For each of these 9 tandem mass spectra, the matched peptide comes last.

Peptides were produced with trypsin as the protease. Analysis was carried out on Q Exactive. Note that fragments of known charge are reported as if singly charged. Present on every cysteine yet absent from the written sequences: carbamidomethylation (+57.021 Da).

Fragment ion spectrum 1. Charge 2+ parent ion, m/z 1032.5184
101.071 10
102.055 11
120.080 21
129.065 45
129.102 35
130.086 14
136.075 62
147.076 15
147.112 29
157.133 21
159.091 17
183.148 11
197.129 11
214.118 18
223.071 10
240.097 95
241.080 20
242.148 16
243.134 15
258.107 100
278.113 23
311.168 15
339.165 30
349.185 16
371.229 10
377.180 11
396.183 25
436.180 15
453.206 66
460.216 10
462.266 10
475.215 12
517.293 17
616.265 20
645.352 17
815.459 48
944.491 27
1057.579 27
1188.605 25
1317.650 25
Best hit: EQVGGYIEMIEGLQEQLK
Est. probability: 0.90
Modifications: none
Precursor mass error: -1.1 ppm
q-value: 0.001
Identified fragments:
ion	m/z
Q immonium	101.071
a1	102.055
y1-H2O	129.102
y1-NH3	130.086
Y immonium	136.075
y1	147.112
internal-VGG	214.118
b2-H2O	240.097
b2-NH3	241.080
internal-LQ	242.148
internal-IE	243.134
b2	258.107
internal-GGY	278.113
b3-H2O	339.165
y3-NH3	371.229
internal-VGGY	377.180
b4-H2O	396.183
b5-H2O	453.206
y4	517.293
b6-H2O	616.265
y5	645.352
y7	815.459
y8	944.491
y9	1057.579
y10	1188.605
y11	1317.650

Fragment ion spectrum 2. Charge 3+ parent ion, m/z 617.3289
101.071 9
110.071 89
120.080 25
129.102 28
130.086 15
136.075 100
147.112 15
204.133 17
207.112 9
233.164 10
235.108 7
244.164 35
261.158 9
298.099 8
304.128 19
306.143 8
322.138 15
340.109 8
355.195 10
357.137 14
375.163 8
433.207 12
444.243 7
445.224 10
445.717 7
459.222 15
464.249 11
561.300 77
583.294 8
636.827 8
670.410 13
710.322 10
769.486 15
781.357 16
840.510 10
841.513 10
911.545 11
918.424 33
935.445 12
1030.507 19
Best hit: QSHLNFAHLLQPPYGK
Est. probability: 0.90
Modifications: none
Precursor mass error: +0.7 ppm
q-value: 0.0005
Identified fragments:
ion	m/z
a1	101.071
H immonium	110.071
F immonium	120.080
y1-H2O	129.102
y1-NH3	130.086
Y immonium	136.075
y1	147.112
y2	204.133
b8-H2O++	459.222
y4	464.249
y5	561.300
b11-NH3++	636.827
b6-NH3	710.322
b7-NH3	781.357
b8-NH3	918.424
b8	935.445

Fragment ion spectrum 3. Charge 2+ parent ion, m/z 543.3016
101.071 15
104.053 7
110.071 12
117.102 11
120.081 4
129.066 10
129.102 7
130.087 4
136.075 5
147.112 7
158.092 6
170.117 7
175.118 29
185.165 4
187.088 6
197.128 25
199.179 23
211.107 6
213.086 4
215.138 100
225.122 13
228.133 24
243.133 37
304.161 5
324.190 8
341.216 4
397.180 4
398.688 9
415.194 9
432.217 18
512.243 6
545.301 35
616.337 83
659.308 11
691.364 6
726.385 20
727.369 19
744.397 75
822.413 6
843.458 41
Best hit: EIVQAIQER
Est. probability: 0.99
Modifications: none
Precursor mass error: +0.9 ppm
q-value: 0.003
Identified fragments:
ion	m/z
Q immonium	101.071
y1-NH3	158.092
y1	175.118
a2	215.138
b2-H2O	225.122
internal-VQ	228.133
b2	243.133
y2	304.161
b3-H2O	324.190
internal-IVQ	341.216
y3-NH3	415.194
y3	432.217
y4	545.301
y5	616.337
y6-H2O	726.385
y6-NH3	727.369
y6	744.397
y7	843.458

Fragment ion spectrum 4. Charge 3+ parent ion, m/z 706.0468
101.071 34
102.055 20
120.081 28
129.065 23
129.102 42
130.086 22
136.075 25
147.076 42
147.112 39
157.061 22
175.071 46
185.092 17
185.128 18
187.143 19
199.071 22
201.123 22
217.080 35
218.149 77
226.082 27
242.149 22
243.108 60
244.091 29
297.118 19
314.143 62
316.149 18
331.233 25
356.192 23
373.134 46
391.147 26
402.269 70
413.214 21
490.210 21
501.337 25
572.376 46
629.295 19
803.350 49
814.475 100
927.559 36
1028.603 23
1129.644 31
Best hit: SSSEVANQIATTLNQAVAIAK
Est. probability: 0.99
Modifications: none
Precursor mass error: +0.7 ppm
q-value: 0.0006
Identified fragments:
ion	m/z
Q immonium	101.071
E immonium	102.055
y1-H2O	129.102
y1-NH3	130.086
a2	147.076
y1	147.112
b2-H2O	157.061
b2	175.071
internal-IA	185.128
internal-SE-H2O	199.071
y2-NH3	201.123
internal-SE	217.080
y2	218.149
internal-QI	242.149
internal-NQ	243.108
b3-H2O	244.091
internal-ANQ	314.143
internal-SEV	316.149
y3	331.233
internal-NQI	356.192
b4-H2O	373.134
b4	391.147
y4	402.269
internal-VANQ	413.214
b5	490.210
y5	501.337
y6	572.376
b8	803.350
y8	814.475
y9	927.559
y10	1028.603
y11	1129.644

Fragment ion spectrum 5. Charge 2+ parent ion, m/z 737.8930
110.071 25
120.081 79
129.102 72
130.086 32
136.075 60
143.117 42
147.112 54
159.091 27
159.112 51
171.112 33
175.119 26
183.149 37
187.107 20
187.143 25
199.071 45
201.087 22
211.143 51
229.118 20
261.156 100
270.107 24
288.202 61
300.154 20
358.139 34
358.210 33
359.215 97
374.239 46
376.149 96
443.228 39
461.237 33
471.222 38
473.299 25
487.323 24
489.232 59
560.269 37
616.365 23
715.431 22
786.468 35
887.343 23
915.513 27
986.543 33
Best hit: (-17.03)-QYTLAEAVEILNK
Est. probability: 0.99
Modifications: cyclisation to pyroglutamate on the N-terminus
Precursor mass error: -0.0 ppm
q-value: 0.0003
Identified fragments:
ion	m/z
y1-H2O	129.102
y1-NH3	130.086
Y immonium	136.075
internal-AV-CO	143.117
y1	147.112
internal-AV	171.112
internal-AE	201.087
internal-VE	229.118
y2	261.156
internal-EAV	300.154
b3-H2O	358.139
y3	374.239
b3	376.149
a4	461.237
b4-H2O	471.222
y4	487.323
b4	489.232
b5	560.269
y5	616.365
y6	715.431
y7	786.468
y8	915.513
y9	986.543

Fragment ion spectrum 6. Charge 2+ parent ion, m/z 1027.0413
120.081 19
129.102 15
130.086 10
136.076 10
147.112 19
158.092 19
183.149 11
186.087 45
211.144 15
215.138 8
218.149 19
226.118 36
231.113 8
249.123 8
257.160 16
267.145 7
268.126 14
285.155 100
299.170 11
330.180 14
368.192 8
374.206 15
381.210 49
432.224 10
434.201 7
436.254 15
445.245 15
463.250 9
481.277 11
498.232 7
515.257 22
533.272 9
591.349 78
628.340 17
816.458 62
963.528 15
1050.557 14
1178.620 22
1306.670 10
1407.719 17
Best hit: NAVFTITGAGASFPQPIYAK
Est. probability: 0.99
Modifications: none
Precursor mass error: +0.0 ppm
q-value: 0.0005
Identified fragments:
ion	m/z
F immonium	120.081
y1-H2O	129.102
y1-NH3	130.086
Y immonium	136.076
y1	147.112
a2	158.092
internal-PI-CO	183.149
b2	186.087
internal-PI	211.144
internal-TI	215.138
y2	218.149
internal-PQ	226.118
internal-FT-H2O	231.113
internal-FT	249.123
a3	257.160
b3-H2O	267.145
b3-NH3	268.126
b3	285.155
internal-PIY	374.206
y3	381.210
b4	432.224
internal-PQPI	436.254
internal-PIYA	445.245
b5-H2O	515.257
b5	533.272
y5	591.349
b6-H2O	628.340
y7	816.458
y8	963.528
y9	1050.557
y11	1178.620
y13	1306.670
y14	1407.719

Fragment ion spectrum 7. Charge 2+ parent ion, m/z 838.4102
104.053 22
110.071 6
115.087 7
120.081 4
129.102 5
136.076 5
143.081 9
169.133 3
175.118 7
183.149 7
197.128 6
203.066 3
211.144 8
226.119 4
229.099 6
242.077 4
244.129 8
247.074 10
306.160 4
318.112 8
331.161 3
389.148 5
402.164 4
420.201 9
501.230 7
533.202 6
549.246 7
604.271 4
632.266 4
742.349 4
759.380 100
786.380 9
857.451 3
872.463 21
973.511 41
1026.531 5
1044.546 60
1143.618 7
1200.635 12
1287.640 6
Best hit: AAMDSGVATLPIENMR
Est. probability: 0.99
Modifications: none
Precursor mass error: -0.6 ppm
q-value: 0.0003
Identified fragments:
ion	m/z
M immonium	104.053
a2	115.087
b2	143.081
y1	175.118
internal-LP-CO	183.149
internal-DS	203.066
internal-LP	211.144
internal-SGV-H2O	226.119
internal-SGV	244.129
internal-MD	247.074
y2	306.160
internal-AMD	318.112
b4	389.148
y3	420.201
b6	533.202
y4	549.246
a7	604.271
b7	632.266
y6-NH3	742.349
y6	759.380
y7	872.463
y8	973.511
y9-H2O	1026.531
y9	1044.546
y10	1143.618
y11	1200.635

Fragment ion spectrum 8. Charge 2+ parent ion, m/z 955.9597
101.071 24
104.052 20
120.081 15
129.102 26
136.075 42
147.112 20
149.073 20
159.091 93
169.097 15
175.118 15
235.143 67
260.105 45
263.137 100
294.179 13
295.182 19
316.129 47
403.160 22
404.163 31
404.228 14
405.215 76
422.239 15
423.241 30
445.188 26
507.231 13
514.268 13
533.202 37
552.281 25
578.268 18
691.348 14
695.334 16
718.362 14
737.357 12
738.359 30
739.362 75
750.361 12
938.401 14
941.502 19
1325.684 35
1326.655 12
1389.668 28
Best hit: VYMQPASEGTGVIAGGAM(+15.99)R
Est. probability: 0.90
Modifications: oxidation on M18
Precursor mass error: +1.2 ppm
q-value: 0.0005
Identified fragments:
ion	m/z
Q immonium	101.071
M immonium	104.052
Y immonium	136.075
y1	175.118
a2	235.143
b2	263.137
y5	507.231
y6-CH4SO	514.268
y6	578.268
y7	691.348
y15++	695.334
y16-H2O++	750.361
y15	1389.668

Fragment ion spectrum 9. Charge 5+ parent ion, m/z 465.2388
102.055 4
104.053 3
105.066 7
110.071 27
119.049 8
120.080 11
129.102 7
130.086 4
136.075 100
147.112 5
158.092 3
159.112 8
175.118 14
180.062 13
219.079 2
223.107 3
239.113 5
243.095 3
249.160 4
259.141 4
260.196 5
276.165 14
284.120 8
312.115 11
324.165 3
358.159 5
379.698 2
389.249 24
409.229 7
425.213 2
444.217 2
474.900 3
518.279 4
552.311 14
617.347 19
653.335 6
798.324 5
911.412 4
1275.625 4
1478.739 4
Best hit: SVHTPVHPISHATNEYYLTR
Est. probability: 0.90
Modifications: none
Precursor mass error: +1.0 ppm
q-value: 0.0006
Identified fragments:
ion	m/z
E immonium	102.055
H immonium	110.071
Y immonium	136.075
y1-NH3	158.092
a2	159.112
y1	175.118
internal-HT	239.113
y2-NH3	259.141
y2	276.165
b3	324.165
b7++	379.698
y3	389.249
b4	425.213
y4	552.311
b14	1478.739